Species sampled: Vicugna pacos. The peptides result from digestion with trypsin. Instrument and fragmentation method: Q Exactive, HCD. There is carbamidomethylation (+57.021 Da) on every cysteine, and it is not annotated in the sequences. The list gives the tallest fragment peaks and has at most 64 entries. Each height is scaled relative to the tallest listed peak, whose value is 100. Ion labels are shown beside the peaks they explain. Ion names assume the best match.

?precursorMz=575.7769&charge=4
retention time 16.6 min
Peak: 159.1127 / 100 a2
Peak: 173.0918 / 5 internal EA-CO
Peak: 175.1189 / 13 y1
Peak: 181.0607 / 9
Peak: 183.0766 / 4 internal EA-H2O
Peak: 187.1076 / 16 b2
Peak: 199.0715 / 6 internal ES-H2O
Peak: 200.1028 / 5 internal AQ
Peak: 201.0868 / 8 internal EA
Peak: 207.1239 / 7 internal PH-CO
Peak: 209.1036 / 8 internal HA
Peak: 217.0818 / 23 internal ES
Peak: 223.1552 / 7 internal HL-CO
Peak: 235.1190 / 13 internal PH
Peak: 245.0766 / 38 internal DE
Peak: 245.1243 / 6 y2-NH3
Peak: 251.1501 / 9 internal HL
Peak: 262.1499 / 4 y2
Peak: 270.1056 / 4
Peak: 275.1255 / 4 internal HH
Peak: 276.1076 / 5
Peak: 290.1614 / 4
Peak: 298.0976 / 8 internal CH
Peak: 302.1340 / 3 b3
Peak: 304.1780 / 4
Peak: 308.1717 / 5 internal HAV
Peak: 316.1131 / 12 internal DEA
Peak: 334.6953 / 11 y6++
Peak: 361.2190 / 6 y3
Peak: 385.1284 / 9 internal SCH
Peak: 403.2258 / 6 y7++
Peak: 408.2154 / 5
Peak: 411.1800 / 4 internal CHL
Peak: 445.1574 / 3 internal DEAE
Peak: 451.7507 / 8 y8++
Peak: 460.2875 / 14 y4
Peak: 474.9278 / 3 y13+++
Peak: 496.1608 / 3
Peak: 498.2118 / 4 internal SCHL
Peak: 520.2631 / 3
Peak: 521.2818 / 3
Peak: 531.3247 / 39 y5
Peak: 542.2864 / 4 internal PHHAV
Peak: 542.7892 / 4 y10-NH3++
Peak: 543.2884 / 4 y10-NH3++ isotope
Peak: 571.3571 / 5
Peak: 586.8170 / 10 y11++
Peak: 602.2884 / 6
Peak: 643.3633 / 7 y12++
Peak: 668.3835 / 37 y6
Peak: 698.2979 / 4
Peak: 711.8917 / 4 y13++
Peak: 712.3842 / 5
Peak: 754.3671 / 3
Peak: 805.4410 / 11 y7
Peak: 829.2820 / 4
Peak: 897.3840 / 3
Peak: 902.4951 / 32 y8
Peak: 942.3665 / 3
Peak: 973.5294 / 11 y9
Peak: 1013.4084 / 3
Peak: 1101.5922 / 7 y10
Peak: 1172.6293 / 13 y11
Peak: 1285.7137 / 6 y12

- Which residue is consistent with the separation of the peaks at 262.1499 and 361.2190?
  Observed 99.0691, residue mass 99.0684, matched to valine (V).

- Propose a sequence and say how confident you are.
  SVDEAESCHLAQAPHHAVVSR (prob. 0.99)